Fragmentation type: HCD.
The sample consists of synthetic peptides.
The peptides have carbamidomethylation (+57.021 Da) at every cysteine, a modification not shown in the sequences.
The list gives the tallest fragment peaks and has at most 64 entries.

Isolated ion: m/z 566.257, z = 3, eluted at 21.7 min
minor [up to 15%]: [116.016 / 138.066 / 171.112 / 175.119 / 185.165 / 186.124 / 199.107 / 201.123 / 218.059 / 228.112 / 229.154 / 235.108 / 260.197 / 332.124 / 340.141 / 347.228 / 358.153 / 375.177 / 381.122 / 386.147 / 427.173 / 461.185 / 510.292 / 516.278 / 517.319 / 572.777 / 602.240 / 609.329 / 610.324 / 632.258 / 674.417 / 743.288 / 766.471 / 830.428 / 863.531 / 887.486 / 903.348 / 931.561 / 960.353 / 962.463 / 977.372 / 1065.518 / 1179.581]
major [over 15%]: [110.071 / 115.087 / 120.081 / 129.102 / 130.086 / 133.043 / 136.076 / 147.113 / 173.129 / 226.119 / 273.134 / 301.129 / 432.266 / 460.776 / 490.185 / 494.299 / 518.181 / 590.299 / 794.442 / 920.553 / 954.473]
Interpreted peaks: 147.113 -> y1 | 260.197 -> y2 | 347.228 -> y3 | 494.299 -> y4 | 609.329 -> y5 | 794.442 -> y7 | 954.473 -> y8 | 1179.581 -> y10 | 590.299 -> y10(2+) | 301.129 -> b2 | 358.153 -> b3 | 518.181 -> b4 | 743.288 -> b6 | 960.353 -> b8 | 602.240 -> b10(2+) | 129.102 -> y1-H2O | 130.086 -> y1-NH3 | 1065.518 -> y9-NH3 | 340.141 -> b3-H2O | 273.134 -> a2 | 490.185 -> a4 | 173.129 -> int(SI-CO) | 186.124 -> int(GK) | 201.123 -> int(SI) | 218.059 -> int(GC) | 226.119 -> int(PQ) | 235.108 -> int(FS) | 381.122 -> int(YGC) | 386.147 -> int(CPQ) | 461.185 -> int(CGKD) | 110.071 -> imm. H | 120.081 -> imm. F | 133.043 -> imm. C(cam) | 136.076 -> imm. Y
Possible sequences:
1. HYGCPQCGKDFSIK (99%)
Calculated monoisotopic mass: 1695.7497 Da
Intensity explained: 73%
Measured neutral mass: 1695.749 Da
Residues whose order the peaks leave open: H1-Y2, P5-Q6